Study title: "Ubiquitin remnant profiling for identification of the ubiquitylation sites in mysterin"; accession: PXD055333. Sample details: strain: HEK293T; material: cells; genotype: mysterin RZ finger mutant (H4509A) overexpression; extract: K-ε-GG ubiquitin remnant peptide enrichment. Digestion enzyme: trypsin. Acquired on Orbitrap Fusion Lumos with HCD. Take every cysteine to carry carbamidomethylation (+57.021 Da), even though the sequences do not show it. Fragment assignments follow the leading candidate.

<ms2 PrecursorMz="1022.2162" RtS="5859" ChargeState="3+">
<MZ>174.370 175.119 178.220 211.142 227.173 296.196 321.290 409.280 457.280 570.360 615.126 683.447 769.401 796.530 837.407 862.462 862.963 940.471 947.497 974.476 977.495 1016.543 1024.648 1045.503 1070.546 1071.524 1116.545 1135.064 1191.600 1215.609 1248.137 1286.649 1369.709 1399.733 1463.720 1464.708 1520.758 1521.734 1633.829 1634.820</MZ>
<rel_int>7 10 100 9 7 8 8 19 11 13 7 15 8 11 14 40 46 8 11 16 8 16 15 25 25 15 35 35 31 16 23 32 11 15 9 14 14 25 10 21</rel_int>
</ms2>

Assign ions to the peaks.
175.119 -> y1, 837.407 -> y7, 974.476 -> y8, 1045.503 -> y9, 1116.545 -> y10, 1215.609 -> y11, 1286.649 -> y12, 1399.733 -> y13, 862.462 -> y16^2, 977.495 -> y18^2, 1070.546 -> y20^2, 1135.064 -> y21^2, 1191.600 -> y22^2, 1248.137 -> y23^2, 227.173 -> b2, 570.360 -> b4, 683.447 -> b5, 796.530 -> b6, 1024.648 -> b8, 1016.543 -> p-NH3^3, 457.280 -> int LTK(+114.04), 862.963 -> y16^2+i

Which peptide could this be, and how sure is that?
ILTK(+114.04)LLEVSDDPQVLAVAAHDVGEYVR (confidence 99%)

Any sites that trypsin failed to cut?
No missed sites.

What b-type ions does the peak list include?
b2, b4, b5, b6 and b8.